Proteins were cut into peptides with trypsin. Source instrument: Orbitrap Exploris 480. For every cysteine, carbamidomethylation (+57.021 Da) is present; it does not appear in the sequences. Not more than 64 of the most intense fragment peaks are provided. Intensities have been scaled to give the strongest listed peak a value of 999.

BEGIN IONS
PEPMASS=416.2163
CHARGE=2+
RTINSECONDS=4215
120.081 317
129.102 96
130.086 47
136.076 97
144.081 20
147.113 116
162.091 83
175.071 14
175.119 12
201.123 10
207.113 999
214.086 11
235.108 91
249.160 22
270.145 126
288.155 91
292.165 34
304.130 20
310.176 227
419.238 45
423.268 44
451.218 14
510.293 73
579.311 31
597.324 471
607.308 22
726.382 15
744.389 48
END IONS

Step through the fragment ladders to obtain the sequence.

A precursor at m/z 416.2163 with charge 2+ means a neutral mass of 830.418 Da.

y series, reading in from the C-terminus, initial value water plus a proton (19.018):
y1 147.113: +128.095 = K
y2 310.176: +163.063 = Y
y4 510.293: +200.117 = a gap, perhaps L/I + S, or T + V
y5 597.324: +87.031 = S
y6 744.389: +147.065 = F
The last y ion falls 87.04 short of MH+, which corresponds to S

Partial sequence: SFS[gap 200.117]YK.

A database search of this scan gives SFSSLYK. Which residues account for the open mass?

Gap 200.117 -> SL (200.116)
Peptide mass: 830.417 Da (calculated).

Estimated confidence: secure
Ion assignments:
* 207.113 = a2
* 597.324 = y5
* 120.081 = imm. F
* 310.176 = y2
* 270.145 = SSL-18 internal
* 147.113 = y1
* 136.076 = imm. Y
* 129.102 = y1-18
* 288.155 = SSL internal
* 235.108 = b2
* 510.293 = y4
* 744.389 = y6
* 130.086 = y1-17
* 292.165 = y2-18
* 579.311 = y5-18
* 304.130 = b3-18
* 726.382 = y6-18
* 175.071 = SS internal
* 451.218 = SSLY internal
* 201.123 = SL internal